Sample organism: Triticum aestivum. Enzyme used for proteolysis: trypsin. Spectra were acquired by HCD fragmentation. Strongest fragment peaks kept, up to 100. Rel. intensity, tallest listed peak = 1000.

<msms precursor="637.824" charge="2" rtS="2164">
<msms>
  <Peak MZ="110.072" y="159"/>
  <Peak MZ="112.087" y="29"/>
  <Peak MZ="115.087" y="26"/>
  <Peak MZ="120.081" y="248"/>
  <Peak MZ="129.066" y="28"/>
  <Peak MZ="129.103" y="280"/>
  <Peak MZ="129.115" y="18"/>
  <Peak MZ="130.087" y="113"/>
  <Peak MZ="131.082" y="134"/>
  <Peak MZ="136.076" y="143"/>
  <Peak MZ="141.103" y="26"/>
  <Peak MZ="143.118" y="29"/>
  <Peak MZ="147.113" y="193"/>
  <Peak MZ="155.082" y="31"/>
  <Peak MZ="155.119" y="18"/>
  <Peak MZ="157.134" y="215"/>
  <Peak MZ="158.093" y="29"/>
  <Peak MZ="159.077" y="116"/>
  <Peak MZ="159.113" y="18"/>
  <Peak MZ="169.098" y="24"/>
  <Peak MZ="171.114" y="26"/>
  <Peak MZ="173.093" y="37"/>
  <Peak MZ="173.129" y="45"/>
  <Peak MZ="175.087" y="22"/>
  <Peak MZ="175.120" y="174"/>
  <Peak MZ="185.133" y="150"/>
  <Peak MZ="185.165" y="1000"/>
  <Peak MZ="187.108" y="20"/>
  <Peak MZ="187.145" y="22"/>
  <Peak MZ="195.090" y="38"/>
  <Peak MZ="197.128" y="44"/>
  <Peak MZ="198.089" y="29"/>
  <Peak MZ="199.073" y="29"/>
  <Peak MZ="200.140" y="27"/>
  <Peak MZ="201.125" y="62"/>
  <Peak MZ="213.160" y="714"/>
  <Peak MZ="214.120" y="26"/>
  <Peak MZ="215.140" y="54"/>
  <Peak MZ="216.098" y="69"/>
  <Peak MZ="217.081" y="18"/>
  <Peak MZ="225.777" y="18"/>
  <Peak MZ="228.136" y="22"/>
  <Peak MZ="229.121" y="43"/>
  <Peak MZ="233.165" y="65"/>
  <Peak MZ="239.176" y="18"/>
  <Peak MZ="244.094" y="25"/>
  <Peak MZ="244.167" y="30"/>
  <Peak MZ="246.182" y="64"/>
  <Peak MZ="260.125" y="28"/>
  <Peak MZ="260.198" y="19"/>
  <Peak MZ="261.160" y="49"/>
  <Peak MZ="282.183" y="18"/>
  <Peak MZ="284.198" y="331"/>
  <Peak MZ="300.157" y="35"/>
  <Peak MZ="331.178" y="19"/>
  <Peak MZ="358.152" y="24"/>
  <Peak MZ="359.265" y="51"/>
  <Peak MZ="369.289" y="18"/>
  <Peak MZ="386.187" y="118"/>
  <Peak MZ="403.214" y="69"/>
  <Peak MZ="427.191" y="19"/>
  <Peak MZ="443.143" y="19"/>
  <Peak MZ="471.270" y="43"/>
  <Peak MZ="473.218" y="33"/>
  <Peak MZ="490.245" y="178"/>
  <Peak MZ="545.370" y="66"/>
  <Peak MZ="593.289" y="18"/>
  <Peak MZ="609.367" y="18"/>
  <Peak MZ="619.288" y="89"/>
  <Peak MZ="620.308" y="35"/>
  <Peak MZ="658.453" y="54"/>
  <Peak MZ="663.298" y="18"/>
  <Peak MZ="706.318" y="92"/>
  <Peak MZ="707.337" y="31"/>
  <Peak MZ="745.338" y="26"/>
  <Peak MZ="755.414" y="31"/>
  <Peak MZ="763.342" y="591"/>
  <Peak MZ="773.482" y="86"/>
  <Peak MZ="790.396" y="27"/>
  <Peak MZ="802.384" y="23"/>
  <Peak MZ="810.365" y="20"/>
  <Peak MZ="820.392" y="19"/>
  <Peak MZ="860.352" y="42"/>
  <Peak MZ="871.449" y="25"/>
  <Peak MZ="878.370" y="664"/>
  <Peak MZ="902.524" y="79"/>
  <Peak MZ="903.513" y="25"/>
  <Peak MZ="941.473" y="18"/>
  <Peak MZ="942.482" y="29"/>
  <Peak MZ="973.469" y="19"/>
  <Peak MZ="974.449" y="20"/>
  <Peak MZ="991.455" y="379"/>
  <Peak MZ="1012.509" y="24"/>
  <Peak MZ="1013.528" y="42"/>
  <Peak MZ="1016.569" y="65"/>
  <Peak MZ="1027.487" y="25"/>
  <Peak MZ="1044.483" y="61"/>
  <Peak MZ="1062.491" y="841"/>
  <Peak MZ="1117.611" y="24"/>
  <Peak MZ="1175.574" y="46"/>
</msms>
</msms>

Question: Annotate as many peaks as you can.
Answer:
* 185.165 = a2
* 1062.491 = y10
* 213.160 = b2
* 878.370 = y8
* 763.342 = y7
* 991.455 = y9
* 284.198 = b3
* 490.245 = y4
* 175.120 = y1
* 386.187 = y3-NH3
* 706.318 = y6
* 619.288 = y5
* 403.214 = y3
* 1044.483 = y10-H2O
* 1175.574 = y11
* 860.352 = y8-H2O
* 300.157 = int. ALD
* 473.218 = y4-NH3
* 158.093 = y1-NH3
* 112.087 = imm(R-NH3)
* 199.073 = int. SE-H2O
* 745.338 = y7-H2O
* 217.081 = int. SE
* 129.115 = imm(R)

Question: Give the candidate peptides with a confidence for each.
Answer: VIALDGSESPMR [0.99]

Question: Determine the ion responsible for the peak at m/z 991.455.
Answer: For m/z 991.455, the assignment is y9: the last 9 residues (LDGSESPMR), charge 1+.

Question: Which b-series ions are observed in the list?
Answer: b2 and b3.